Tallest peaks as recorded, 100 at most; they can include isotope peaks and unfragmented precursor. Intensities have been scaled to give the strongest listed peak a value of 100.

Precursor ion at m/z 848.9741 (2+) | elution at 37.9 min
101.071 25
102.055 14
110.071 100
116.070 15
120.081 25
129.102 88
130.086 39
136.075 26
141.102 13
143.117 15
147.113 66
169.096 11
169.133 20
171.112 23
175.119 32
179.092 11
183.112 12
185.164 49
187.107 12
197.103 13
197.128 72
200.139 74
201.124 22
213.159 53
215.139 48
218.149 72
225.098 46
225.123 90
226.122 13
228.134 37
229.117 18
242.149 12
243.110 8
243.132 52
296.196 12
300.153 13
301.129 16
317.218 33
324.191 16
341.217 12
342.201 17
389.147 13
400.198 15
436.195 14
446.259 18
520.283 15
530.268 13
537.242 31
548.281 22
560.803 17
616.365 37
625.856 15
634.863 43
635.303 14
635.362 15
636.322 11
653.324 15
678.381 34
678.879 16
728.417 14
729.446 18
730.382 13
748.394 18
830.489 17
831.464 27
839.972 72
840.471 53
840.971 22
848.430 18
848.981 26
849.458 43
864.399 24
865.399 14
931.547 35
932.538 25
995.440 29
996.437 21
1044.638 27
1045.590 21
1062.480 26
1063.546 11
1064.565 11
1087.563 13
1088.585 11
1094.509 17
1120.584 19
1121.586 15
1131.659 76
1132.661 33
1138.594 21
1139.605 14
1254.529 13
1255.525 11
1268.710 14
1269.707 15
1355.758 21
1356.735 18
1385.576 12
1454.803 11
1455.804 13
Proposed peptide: (ac)-TVVSHSLTTLGLEVAK [99%]
Formula: C75H129N19O25 | Theoretical neutral mass: 1695.9407 Da | Mass error: -4.2 ppm | Bond coverage: 14 of 15 | Source protein: Lamina-associated polypeptide 2, isoform alpha (TMPO, P42166) | Neutral mass: 1695.934 Da | Residues whose order the peaks leave open: T1-V2
Identified fragments: 102.055 is imm E, 110.071 is imm H, 116.070 is a(1), 129.102 is y(1)-H2O, 130.086 is y(1)-NH3, 143.117 is internal LG-CO, 147.113 is y(1), 169.096 is internal VS-H2O, 171.112 is internal LG, 187.107 is internal VS, 197.103 is internal SH-CO, 200.139 is y(2)-H2O, 201.124 is y(2)-NH3, 215.139 is a(2), 218.149 is y(2), 225.098 is internal SH, 225.123 is b(2)-H2O, 229.117 is internal EV, 243.132 is b(2), 300.153 is internal GLE, 317.218 is y(3), 324.191 is b(3)-H2O, 342.201 is b(3), 446.259 is y(4), 548.281 is b(5)-H2O, 560.803 is b(11)-H2O++, 616.365 is y(6), 625.856 is y(12)-H2O++, 634.863 is y(12)++, 635.303 is b(6)-H2O, 635.362 is y(12)++ iso1, 653.324 is b(6), 678.381 is y(13)++, 678.879 is y(13)++ iso1, 729.446 is y(7), 748.394 is b(7)-H2O, 830.489 is y(8), 839.972 is precursor-H2O++, 840.471 is precursor-H2O++ iso1, 840.971 is precursor-H2O++ iso2, 848.981 is precursor++, 931.547 is y(9), 1044.638 is y(10), 1120.584 is b(11)-H2O, 1121.586 is b(11)-H2O iso1, 1131.659 is y(11), 1132.661 is y(11) iso1, 1138.594 is b(11), 1139.605 is b(11) iso1, 1268.710 is y(12), 1269.707 is y(12) iso1, 1355.758 is y(13), 1454.803 is y(14), 1455.804 is y(14) iso1

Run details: The sample was taken from Homo sapiens. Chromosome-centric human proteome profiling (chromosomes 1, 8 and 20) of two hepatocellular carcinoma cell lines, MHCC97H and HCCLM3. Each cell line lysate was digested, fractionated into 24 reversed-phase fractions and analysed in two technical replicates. Recorded for this sample: run type: fraction series; strain: MHCC97H; material: cells; health: hepatocellular carcinoma; method: Q Exactive, data-dependent LC-MS/MS. Tandem mass spectra were obtained by HCD.